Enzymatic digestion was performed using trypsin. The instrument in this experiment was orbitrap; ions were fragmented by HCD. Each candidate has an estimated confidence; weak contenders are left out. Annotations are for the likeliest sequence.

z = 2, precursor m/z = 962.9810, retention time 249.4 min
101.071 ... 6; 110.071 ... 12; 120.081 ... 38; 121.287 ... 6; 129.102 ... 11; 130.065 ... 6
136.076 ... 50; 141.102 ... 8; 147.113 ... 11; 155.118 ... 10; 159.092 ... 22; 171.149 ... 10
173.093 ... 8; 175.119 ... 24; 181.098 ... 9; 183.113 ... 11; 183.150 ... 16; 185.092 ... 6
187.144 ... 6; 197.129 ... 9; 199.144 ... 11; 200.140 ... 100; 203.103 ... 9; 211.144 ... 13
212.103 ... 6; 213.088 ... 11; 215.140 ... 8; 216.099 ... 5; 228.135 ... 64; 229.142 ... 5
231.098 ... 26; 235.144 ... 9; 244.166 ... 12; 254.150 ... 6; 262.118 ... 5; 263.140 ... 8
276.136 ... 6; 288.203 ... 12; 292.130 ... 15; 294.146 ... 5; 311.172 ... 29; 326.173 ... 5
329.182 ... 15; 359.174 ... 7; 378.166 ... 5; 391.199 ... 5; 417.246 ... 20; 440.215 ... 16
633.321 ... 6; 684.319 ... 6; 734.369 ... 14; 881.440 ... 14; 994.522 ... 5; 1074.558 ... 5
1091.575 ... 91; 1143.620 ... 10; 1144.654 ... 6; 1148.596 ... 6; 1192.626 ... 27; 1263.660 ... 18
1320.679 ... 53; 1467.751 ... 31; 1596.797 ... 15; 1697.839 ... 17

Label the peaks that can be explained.
175.119 y1, 288.203 y2, 417.246 y3, 633.321 y5, 734.369 y6, 881.440 y7, 994.522 y8, 1091.575 y9, 1192.626 y10, 1263.660 y11, 1320.679 y12, 1467.751 y13, 1596.797 y14, 1697.839 y15, 228.135 b2, 329.182 b3, 1074.558 y9-NH3, 311.172 b3-H2O, 440.215 b4-H2O, 200.140 a2, 173.093 internal AT, 183.150 internal PL-CO, 185.092 internal TT-H2O, 187.144 internal IT-CO, 197.129 internal IT-H2O, 203.103 internal TT, 211.144 internal PL, 213.088 internal TE-H2O, 215.140 internal IT, 231.098 internal TE, 276.136 internal FGA, 378.166 internal TEF, 120.081 Imm-F

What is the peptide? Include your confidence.
1) NITEFGATPLFTTDELR, 99%

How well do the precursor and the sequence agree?
Calc. m/z 962.9862, error -5.4 ppm.

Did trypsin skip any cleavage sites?
Count: 0.

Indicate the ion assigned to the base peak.
m/z 200.140 corresponds to a2, i.e. the first 2 residues (NI), charge 1+, minus CO.

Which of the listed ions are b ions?
b2 and b3.